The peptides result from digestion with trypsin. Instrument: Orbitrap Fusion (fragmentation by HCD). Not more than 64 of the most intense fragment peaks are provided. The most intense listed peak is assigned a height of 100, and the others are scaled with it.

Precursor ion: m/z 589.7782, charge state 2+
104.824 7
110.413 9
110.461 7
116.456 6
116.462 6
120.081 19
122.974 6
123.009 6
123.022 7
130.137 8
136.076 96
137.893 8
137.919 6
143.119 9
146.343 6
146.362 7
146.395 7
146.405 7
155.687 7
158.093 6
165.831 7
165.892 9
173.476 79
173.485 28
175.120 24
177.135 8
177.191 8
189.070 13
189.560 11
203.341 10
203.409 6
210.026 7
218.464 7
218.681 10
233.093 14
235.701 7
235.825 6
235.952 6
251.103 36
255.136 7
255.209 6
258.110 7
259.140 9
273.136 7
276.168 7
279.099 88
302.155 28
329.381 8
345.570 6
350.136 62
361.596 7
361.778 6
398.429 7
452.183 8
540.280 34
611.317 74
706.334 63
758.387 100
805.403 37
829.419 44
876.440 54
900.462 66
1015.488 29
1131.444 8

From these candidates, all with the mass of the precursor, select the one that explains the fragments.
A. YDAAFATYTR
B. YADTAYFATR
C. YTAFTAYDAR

YDAAFATYTR, listed as A. Totals of matched b and y ions: 10 for A, 5 for B and 2 for C.

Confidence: very high
Ion assignments: 175.120 y1 | 276.168 y2 | 540.280 y4 | 611.317 y5 | 758.387 y6 | 829.419 y7 | 900.462 y8 | 1015.488 y9 | 279.099 b2 | 350.136 b3 | 158.093 y1-NH3 | 259.140 y2-NH3 | 251.103 a2 | 258.110 internal DAA | 120.081 imm(F) | 136.076 imm(Y)
Likely also present: MGIAVGC[Carbamidomethyl]TVNR (2+), giving 189.070 b2 | 302.155 b3 | 706.334 y6 | 805.403 y7 | 876.440 y8